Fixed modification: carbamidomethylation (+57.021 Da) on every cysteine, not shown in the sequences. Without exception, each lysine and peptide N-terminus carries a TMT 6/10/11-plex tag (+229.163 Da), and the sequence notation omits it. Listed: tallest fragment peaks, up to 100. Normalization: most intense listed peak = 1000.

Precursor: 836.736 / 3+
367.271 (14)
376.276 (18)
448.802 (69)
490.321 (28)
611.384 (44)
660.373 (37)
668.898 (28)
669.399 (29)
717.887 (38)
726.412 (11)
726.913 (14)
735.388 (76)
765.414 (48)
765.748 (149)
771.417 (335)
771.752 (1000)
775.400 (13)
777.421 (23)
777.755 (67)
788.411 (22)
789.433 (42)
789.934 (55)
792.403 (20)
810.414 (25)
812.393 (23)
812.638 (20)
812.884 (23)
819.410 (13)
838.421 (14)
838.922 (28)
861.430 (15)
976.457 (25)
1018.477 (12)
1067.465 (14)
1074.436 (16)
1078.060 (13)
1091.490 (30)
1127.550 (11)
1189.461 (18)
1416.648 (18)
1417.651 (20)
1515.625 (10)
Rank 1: YINDGS(ph)DDLET(ph)YKK (confidence 99%)
Modified residues: phosphorylation on S6 and phosphorylation on T11
Molecular formula: C96[13C]12H171N20[15N]3O40P2
Calculated monoisotopic mass: 2507.1843 Da
Explained intensity: 23%
Bonds covered: 8 of 13
Source protein: Uncharacterized protein (PF3D7_0822900, Q8IB63)
Taxon: Plasmodium falciparum
Neutral mass: 2507.186 Da
Ions assigned: 735.388 (b4), 448.802 (y3^2), 611.384 (y6-H3PO4^2), 717.887 (y7^2), 660.373 (y6^2), 1091.490 (b8-H3PO4), 669.399 (y7-H3PO4^2 M+1), 668.898 (y7-H3PO4^2), 490.321 (y4-H3PO4^2), 838.922 (y10-H3PO4^2 M+1), 976.457 (b7-H3PO4), 792.403 (b5), 376.276 (y1), 1189.461 (b8), 1074.436 (b7), 861.430 (b6-H3PO4), 838.421 (y10-H3PO4^2), 726.913 (y8-H3PO4^2 M+1), 367.271 (y2^2), 775.400 (y8^2), 726.412 (y8-H3PO4^2)

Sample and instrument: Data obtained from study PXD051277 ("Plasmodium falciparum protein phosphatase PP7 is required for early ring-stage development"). The sample derives from Plasmodium falciparum 3D7. Experimental condition: strain: 3D7 DiCre PP7-HA:loxP; material: schizonts (saponin-lysed parasite pellet); medium: RPMI 1640 with Albumax II in human erythrocytes; extract: SMOAC phosphopeptide enrichment, basic reversed-phase fractionation; tmt channels: vehicle (DMSO) vs rapamycin-induced PP7 disruption, 5 each; fraction: fraction 4. The proteins underwent trypsin digestion. Which instrument and fragmentation? Orbitrap Eclipse and CID.